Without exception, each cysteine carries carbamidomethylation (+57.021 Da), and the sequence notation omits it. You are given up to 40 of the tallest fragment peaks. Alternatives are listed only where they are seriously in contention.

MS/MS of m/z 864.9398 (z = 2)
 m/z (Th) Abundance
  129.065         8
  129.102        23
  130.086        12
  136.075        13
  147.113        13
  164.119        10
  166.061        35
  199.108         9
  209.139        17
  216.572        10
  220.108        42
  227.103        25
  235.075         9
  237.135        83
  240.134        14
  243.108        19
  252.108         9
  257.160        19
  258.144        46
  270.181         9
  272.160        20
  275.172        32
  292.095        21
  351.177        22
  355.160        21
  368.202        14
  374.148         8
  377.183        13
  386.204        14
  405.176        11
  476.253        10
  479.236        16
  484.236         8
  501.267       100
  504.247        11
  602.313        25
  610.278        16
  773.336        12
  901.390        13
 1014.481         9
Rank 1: VHNQMYQLLTPEQK (confidence 0.99)
Modifications: none; Calculated mass: 1727.8665 Da; Mass error: -0.8 ppm; Bonds covered: 11 of 13; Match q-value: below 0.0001; Source protein: Periplasmic protein (cpxP, B4F156); Residues: 149-162; Taxon: Proteus mirabilis
Annotated peaks: y1-18 at 129.102, y1-17 at 130.086, imm. Y at 136.075, y1 at 147.113, internal TP at 199.108, a2 at 209.139, internal PE at 227.103, b2 at 237.135, internal NQ at 243.108, internal HN at 252.108, y2-18 at 257.160, y2-17 at 258.144, y2 at 275.172, b3 at 351.177, internal PEQ at 355.160, internal NQM at 374.148, y3-18 at 386.204, b4 at 479.236, y4-17 at 484.236, y4 at 501.267, y5 at 602.313, b5 at 610.278, b6 at 773.336, b7 at 901.390, b8 at 1014.481

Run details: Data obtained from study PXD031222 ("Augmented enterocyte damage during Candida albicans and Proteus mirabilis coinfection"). The study covers Candida albicans and Proteus mirabilis HI4320. Sample details: strain: HI4320; medium: KBM cell culture medium; treatment: none (unconditioned medium); time: 5 h. The protein sample was treated with trypsin for digestion. Measured on Q Exactive HF.